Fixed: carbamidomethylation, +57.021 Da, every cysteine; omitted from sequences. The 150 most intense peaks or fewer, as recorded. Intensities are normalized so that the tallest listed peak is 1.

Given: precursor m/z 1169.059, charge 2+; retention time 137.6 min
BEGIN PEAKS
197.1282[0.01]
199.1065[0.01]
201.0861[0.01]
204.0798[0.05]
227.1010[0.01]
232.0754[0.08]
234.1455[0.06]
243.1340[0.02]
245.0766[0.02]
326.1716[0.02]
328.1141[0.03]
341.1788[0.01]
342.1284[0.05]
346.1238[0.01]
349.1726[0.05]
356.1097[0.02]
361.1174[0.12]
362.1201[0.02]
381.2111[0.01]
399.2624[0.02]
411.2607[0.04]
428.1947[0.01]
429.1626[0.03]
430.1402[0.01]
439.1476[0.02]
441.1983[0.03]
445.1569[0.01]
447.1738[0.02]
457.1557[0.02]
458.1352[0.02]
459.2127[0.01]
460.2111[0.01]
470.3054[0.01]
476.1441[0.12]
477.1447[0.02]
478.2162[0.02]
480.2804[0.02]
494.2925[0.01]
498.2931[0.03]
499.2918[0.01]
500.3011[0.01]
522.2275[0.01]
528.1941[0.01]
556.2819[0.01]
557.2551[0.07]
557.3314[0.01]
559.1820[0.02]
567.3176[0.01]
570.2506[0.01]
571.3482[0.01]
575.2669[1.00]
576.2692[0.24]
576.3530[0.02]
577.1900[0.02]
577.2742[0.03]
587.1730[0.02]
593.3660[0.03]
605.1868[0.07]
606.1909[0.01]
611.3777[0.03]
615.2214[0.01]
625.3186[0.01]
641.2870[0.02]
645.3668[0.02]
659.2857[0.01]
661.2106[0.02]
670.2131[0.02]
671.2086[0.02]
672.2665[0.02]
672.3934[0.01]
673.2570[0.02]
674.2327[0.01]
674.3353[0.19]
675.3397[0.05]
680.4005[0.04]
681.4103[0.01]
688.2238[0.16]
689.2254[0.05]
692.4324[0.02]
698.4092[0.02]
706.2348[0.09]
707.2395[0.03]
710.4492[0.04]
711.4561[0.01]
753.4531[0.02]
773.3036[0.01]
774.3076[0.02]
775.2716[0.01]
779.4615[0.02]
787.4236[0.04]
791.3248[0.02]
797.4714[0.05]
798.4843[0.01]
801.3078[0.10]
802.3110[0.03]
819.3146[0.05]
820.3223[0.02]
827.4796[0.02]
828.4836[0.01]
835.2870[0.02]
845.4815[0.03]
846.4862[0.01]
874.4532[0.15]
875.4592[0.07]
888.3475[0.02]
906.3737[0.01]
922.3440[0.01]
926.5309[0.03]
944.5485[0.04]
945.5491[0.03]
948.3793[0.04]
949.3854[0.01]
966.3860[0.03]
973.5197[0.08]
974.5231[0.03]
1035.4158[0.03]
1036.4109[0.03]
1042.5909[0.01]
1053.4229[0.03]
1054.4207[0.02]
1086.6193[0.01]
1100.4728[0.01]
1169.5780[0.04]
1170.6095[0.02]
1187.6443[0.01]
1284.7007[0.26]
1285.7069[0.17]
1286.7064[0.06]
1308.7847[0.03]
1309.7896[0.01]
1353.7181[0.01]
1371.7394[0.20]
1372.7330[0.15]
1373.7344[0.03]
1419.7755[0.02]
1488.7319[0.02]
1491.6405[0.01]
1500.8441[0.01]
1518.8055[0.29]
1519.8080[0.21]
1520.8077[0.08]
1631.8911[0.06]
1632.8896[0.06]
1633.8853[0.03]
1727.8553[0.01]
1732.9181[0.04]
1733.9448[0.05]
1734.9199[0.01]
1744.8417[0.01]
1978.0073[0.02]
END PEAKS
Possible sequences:
1. CAEDETIFSPTIVSLVPEDSK (confidence 99%)
Mods: only the fixed ones; Monoisotopic mass: 2336.1094 Da; Bonds covered: 17 of 20; Protein's organism: Aquifex aeolicus; Neutral mass: 2336.103 Da; Residues whose order the peaks leave open: C1-A2, T11-I12, S20-K21
Peak labels: y5 575.2669, y14 1518.8055, y12 1284.7007, y5 iso1 576.2692, y14 iso1 1519.8080, y13 1371.7394, y6 674.3353, y12 iso1 1285.7069, b6-H2O 688.2238, y8 874.4532, y13 iso1 1372.7330, b3 361.1174, b4 476.1441, b7-H2O 801.3078, b6 706.2348, y9 973.5197, b2 232.0754, y14 iso2 1520.8077, b5 605.1868, y8 iso1 875.4592, y5-H2O 557.2551, y15 iso1 1632.8896, y15 1631.8911, y2 234.1455, y12 iso2 1286.7064, y3 349.1726, b6-H2O iso1 689.2254, internal PED 342.1284, b7 819.3146, a2 204.0798, y6 iso1 675.3397, b8-H2O 948.3793, internal PTIV 411.2607, y16 1732.9181, y7 787.4236, b7-H2O iso1 802.3110, b9-H2O 1035.4158, y9 iso1 974.5231, internal PTIVSL 611.3777, y5 iso2 577.2742, b6 iso1 707.2395, b9-H2O iso1 1036.4109, internal VPED 441.1983, internal PEDS 429.1626, b8 966.3860, y13 iso2 1373.7344, internal DET-H2O 328.1141, internal PTIVS 498.2931, b9 1053.4229, y15 iso2 1633.8853, a5 577.1900, internal VSLV 399.2624, a7 791.3248, b4-H2O 458.1352, b4 iso1 477.1447, b5-H2O 587.1730, y4 478.2162, b9 iso1 1054.4207, internal ED 245.0766, internal VPE 326.1716, b7 iso1 820.3223, b3 iso1 362.1201, b5 iso1 606.1909, b8-H2O iso1 949.3854, internal PTIVS iso1 499.2918, internal VP 197.1282, b16-H2O 1744.8417, internal DET 346.1238, internal PT 199.1065, internal PE 227.1010, y11 1187.6443, y13-H2O 1353.7181, internal AE 201.0861, internal AEDE 445.1569

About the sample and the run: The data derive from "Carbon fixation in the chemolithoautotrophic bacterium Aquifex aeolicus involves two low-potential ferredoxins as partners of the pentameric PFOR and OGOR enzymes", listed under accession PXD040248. Source species: Aquifex aeolicus. Conditions of this sample: strain: VF5; material: cells; medium: SME mineral medium with thiosulfate under H2/CO2; time: late exponential phase; extract: total protein extract (5% SDS), S-Trap digestion. Proteolysis was carried out with trypsin. The instrument in this experiment was Q Exactive; ions were fragmented by HCD.